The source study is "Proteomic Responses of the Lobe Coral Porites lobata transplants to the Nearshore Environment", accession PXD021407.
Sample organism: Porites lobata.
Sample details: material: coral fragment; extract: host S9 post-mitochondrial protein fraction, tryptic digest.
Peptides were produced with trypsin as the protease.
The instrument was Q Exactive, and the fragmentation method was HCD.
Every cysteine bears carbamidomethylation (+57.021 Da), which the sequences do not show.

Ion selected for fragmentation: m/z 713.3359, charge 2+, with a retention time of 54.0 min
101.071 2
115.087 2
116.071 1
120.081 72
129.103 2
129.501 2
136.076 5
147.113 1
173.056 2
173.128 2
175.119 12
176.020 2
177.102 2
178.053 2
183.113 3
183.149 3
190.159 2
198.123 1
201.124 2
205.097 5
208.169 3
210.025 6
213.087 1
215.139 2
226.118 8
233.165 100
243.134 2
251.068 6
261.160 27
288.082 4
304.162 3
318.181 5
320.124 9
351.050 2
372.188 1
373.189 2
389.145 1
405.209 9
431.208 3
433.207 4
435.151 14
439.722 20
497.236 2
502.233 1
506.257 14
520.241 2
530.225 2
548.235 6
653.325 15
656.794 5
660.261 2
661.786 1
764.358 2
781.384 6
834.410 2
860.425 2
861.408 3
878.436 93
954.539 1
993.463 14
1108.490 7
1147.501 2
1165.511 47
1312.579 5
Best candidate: LFGDDPQFTTER (confidence 0.99)
Share of listed intensity explained: 90%
Backbone bonds with an ion: 11 of 11
Protein's organism: Porites lobata
Stretches of unproven order: none
Peaks accounted for:
101.07	Q immonium
120.08	F immonium
173.06	int GD
175.12	y1+
177.10	int FG-CO
198.12	int PQ-CO
205.10	int FG
213.09	int DP
226.12	int PQ
233.17	a2+
261.16	b2+
288.08	int GDD
304.16	y2+
318.18	b3+
320.12	int FGD
373.19	int PQF
405.21	y3+
431.21	y7-NH3++
433.21	b4+
435.15	int FGDD
439.72	y7++
497.24	y8++
506.26	y4+
520.24	a5+
530.23	b5-H2O+
548.24	b5+
653.33	y5+
656.79	y11++
764.36	y6-NH3+
781.38	y6+
860.43	y7-H2O+
861.41	y7-NH3+
878.44	y7+
993.46	y8+
1108.49	y9+
1147.50	y10-H2O+
1165.51	y10+
1312.58	y11+